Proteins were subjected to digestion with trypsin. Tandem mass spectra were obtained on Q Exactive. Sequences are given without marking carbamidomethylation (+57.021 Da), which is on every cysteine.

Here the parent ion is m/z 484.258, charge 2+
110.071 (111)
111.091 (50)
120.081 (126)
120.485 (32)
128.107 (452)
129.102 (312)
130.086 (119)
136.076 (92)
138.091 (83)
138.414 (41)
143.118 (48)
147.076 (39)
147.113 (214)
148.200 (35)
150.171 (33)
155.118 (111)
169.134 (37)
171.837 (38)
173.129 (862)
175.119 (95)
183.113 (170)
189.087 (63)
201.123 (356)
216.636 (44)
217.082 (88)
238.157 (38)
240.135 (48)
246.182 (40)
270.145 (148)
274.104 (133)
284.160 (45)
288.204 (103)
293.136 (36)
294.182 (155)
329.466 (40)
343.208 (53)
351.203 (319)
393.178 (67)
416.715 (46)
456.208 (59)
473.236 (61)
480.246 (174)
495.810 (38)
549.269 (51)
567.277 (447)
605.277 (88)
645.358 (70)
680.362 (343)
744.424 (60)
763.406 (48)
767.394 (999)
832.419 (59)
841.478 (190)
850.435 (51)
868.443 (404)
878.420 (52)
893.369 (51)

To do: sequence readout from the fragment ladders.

Precursor at m/z 484.258 and 2+, hence neutral mass 966.501 Da.

y series | from C-terminus | start H2O + H+ (19.018):
y1 147.113: +128.095 = K
y2 294.182: +147.069 = F
y3 351.203: +57.021 = G
y4 480.246: +129.043 = E
y5 567.277: +87.031 = S
y6 680.362: +113.085 = L/I
y7 767.394: +87.032 = S
y8 868.443: +101.049 = T
Subtracting the last y ion from MH+: 99.07 = V

Result: VTSLSEGFK, 966.502 Da (calculated). These steps cannot tell L from I.

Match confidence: very strong
Peak assignments: {"imm F": 120.081, "y1-H2O": 129.102, "y1-NH3": 130.086, "y1": 147.113, "a2": 173.129, "b2-H2O": 183.113, "int. TS": 189.087, "b2": 201.123, "int. SE": 217.082, "b3-H2O": 270.145, "int. SEG": 274.104, "y2": 294.182, "y3": 351.203, "y4": 480.246, "y5-H2O": 549.269, "y5": 567.277, "y6": 680.362, "y7": 767.394, "y8-H2O": 850.435, "y8": 868.443}